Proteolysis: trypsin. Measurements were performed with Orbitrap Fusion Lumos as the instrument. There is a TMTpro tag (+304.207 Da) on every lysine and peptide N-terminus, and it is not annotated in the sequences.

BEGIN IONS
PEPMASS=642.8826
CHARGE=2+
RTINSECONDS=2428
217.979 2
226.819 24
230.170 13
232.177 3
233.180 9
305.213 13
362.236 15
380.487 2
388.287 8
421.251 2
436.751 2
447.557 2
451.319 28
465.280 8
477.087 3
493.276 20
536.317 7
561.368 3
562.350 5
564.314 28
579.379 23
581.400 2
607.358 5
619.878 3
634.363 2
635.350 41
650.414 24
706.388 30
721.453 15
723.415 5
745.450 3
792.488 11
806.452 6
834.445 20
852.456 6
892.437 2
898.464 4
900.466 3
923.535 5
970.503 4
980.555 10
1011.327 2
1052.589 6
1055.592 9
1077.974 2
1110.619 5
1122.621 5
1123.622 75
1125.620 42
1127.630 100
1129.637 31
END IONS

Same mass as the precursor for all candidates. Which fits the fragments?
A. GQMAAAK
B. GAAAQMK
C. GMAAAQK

C, i.e. GMAAAQK. The number of matched b and y ions is 4 for A, 4 for B and 12 for C.

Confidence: secure
Annotation:
ion	m/z
y1	451.319
y2	579.379
y3	650.414
y4	721.453
y5	792.488
y6	923.535
b1	362.236
b2	493.276
b3	564.314
b4	635.350
b5	706.388
b6	834.445
y2-H2O	561.368
y2-NH3	562.350
a2	465.280
a3	536.317
a4	607.358
a6	806.452
intact tag	305.213